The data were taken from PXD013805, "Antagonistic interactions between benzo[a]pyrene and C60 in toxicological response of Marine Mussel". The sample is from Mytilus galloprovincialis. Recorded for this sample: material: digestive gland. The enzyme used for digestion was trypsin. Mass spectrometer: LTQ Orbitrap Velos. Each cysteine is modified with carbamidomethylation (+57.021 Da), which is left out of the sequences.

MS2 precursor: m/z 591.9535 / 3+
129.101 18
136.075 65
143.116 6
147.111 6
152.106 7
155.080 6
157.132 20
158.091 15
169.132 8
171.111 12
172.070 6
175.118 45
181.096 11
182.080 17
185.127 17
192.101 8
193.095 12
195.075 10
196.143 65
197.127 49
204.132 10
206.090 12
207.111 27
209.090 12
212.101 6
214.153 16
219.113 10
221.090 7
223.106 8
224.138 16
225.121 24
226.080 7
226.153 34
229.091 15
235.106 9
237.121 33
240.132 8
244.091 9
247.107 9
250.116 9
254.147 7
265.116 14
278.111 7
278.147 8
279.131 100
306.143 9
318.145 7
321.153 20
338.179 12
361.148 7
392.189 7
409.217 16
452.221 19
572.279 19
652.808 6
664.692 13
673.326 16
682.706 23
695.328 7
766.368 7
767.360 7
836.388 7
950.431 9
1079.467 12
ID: QLGGNPKENYTYAYR
Estimated probability: 99%
Alternatives: nothing close
Modifications: none
Calculated mass: 1772.8482 Da
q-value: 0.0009
Protein's organism: Mytilus galloprovincialis
Order not fixed by the main ion series: Q1-N5, P6-K7
Labelled peaks: y1+ (175.118), y2+ (338.179), y3+ (409.217), y4+ (572.279), y5+ (673.326), y6+ (836.388), y7+ (950.431), y8+ (1079.467), y10++ (652.808), y1-NH3+ (158.091), y2-NH3+ (321.153), y3-NH3+ (392.189), b2-H2O+ (224.138), b2-NH3+ (225.121), b5-H2O+ (452.221), a2+ (214.153), internal GGN (229.091), imm. Y (136.075)